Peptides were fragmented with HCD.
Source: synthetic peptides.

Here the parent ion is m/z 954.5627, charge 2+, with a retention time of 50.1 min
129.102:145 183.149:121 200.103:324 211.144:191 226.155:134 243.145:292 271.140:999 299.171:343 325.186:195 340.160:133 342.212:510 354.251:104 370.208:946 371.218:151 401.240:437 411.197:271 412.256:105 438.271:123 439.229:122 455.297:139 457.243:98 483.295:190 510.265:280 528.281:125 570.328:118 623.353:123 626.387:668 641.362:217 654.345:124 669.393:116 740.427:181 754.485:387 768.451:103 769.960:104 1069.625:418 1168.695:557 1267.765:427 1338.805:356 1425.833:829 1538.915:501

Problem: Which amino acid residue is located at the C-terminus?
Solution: Alanine (A).

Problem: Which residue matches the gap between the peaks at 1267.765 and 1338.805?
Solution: Delta = 71.040; match: alanine (A) (residue mass 71.037).

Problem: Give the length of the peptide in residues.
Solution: 20 residues.

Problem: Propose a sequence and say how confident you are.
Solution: AAGAVISAVVDSIKPKPITA (confidence 99%)

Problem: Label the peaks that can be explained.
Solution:
int(PI-CO): 183.149
b3: 200.103
int(PI): 211.144
int(KP): 226.155
a4: 243.145
b4: 271.140
int(AGAV): 299.171
a5: 342.212
int(KPK): 354.251
b5: 370.208
y4: 401.240
a6: 455.297
b6: 483.295
b7: 570.328
b8-H2O: 623.353
y6: 626.387
b8: 641.362
b9: 740.427
y7: 754.485
y15++: 769.960
y10: 1069.625
y11: 1168.695
y12: 1267.765
y13: 1338.805
y14: 1425.833
y15: 1538.915